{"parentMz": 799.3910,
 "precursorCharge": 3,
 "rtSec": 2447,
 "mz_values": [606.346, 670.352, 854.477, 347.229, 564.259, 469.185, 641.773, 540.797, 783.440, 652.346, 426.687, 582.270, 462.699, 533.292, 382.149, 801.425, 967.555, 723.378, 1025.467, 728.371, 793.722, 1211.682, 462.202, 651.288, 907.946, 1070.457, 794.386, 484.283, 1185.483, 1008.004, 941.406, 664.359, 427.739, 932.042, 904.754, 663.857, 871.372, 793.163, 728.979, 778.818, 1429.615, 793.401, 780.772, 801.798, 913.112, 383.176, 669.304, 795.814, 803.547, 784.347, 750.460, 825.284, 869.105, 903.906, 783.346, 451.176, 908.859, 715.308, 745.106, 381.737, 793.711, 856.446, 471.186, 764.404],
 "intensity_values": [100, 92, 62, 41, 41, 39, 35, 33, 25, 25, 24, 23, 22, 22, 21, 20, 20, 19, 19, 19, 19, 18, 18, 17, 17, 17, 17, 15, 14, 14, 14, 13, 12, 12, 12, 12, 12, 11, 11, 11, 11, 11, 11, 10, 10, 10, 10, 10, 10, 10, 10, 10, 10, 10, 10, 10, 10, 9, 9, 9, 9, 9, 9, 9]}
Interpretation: GCFRELCALCWM(ox)LHVRDKLS
Reliability: 60%
Competing matches: none
Neutral mass: 2395.151 Da
Peak annotations: {"854.48": "y7", "347.23": "y3", "641.77": "b11^2", "967.56": "y8", "1025.47": "b17^2", "484.28": "y8^2", "427.74": "y7^2", "1429.62": "b12", "715.31": "b12^2", "793.71": "precursor-NH3^3"}

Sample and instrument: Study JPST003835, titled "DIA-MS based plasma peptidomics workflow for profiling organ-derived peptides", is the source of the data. This one is from Mus musculus. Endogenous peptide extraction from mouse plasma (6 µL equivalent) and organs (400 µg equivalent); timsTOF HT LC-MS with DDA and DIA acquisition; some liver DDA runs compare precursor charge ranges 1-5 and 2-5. Sample conditions: material: pancreas; extract: endogenous peptide extract. The peptides were measured without protease digestion. Recorded on timsTOF HT.